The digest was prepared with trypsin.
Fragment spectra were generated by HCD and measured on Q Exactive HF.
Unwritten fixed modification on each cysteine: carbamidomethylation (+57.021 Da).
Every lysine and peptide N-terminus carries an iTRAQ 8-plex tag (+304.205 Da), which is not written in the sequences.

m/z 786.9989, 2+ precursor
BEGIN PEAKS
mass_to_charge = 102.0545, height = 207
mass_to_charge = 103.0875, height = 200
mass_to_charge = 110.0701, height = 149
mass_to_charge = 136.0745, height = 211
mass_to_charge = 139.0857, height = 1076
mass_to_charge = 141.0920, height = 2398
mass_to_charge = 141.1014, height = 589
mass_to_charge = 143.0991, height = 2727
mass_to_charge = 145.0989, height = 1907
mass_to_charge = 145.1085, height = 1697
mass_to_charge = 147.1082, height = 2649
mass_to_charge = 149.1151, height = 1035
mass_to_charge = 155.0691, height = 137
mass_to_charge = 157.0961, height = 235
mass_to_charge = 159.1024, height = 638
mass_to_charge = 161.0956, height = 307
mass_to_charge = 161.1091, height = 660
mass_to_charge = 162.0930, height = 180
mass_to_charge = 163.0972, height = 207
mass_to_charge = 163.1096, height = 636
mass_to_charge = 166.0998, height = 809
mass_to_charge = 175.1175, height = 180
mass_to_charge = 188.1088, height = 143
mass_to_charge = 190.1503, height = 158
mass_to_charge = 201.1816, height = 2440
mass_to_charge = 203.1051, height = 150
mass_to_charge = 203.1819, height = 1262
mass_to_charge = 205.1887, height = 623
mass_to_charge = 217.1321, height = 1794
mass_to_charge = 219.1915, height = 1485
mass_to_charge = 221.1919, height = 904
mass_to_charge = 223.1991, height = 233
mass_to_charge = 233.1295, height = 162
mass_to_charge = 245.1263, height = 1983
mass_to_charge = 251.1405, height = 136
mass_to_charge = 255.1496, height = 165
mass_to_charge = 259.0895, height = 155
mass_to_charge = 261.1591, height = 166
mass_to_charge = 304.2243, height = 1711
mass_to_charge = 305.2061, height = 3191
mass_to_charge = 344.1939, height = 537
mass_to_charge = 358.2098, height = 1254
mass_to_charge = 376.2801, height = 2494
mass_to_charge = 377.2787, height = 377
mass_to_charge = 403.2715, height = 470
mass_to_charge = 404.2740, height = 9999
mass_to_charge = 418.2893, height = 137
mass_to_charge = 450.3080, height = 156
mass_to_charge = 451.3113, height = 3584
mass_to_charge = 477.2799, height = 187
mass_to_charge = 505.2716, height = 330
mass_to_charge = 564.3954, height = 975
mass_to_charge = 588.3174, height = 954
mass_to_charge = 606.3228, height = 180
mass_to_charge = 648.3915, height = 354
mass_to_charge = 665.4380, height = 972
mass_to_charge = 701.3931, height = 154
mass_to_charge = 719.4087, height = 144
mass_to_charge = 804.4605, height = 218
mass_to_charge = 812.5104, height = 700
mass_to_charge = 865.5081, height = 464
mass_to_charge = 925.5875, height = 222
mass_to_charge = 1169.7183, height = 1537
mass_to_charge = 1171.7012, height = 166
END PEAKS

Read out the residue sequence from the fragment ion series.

The precursor at m/z 786.9989 with charge 2+ has a neutral mass of 1571.983 Da.

Stepping through the y ions from the C-terminus, beginning from water plus a proton (19.018):
y1 451.3113: +432.2935 = K(+304.21)
y2 564.3954: +113.0841 = L/I
y3 665.4380: +101.0426 = T
y4 812.5104: +147.0724 = F
y5 925.5875: +113.0771 = L/I
y7 1169.7183: +244.1308 = a gap that fits F + P, or L/I + M (order open)
Remaining mass between the last y ion and MH+: 403.27 = V with the terminal +304.21

Stepping through the b ions from the N-terminus, beginning from a proton (1.007):
b1 404.2740: +403.2667 = V with the terminal +304.21
b3 648.3915: +244.1175 = a gap that fits F + P, or L/I + M (order open)

Combined: V[244.1175]LFTLK. These steps give only the mass of each gap. L = Leu or Ile.

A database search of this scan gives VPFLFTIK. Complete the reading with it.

PF weighs 244.121, for the gap of 244.1175.
The peptide's calculated mass is 1571.990 Da.

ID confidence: very strong, 99%
Peak annotations:
  451.3113 y1
  564.3954 y2
  665.4380 y3
  812.5104 y4
  925.5875 y5
  1169.7183 y7
  404.2740 b1
  648.3915 b3
  376.2801 a1
  358.2098 internal PFL
  505.2716 internal PFLF
  606.3228 internal PFLFT
  305.2061 cleaved tag